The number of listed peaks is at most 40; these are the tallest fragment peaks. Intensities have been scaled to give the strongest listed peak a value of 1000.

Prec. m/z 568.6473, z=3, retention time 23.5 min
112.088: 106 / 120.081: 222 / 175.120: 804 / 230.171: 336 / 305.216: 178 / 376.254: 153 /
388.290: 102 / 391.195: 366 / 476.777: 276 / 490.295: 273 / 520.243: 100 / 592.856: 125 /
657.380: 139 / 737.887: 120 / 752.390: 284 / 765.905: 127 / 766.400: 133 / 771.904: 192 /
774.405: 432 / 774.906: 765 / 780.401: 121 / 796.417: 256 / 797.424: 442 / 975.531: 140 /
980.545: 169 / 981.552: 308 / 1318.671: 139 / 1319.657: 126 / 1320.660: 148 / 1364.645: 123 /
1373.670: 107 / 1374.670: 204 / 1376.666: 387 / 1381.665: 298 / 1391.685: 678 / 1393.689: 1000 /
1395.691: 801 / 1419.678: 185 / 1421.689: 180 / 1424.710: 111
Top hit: (tmtpro)-ANFDK(tmtpro)ESER (secure, 99%)
Modified residues: a TMTpro tag on the N-terminus and a TMTpro tag on K5 | Theoretical neutral mass: 1702.9135 Da | Cleavages seen: 6 of 8 | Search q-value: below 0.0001 | Source protein: Importin subunit beta-1 (Kpnb1, P70168) | Protein positions: 207-215 | Precursor neutral mass: 1702.920 Da | Residues the ladder does not order: F3-D4, S7-E8
Explained peaks: y1 (175.120), y3 (391.195), b4 (752.390), y5++ (476.777), b2 (490.295), F immonium (120.081), tag ion (305.216), b1 (376.254), b6++ (657.380), b5++ (592.856), R-NH3 immonium (112.088), y4 (520.243)

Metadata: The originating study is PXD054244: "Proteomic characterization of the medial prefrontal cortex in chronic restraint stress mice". Sample origin: Mus musculus. Medial prefrontal cortex lysed in SDS buffer with protease inhibitors, reduced with DTT, alkylated with iodoacetamide, acetone precipitated, digested, TMT labelled; LC-MS/MS on Orbitrap Fusion Lumos. The sample: material: medial prefrontal cortex. Digestion: trypsin. The instrument in this experiment was Orbitrap Fusion Lumos.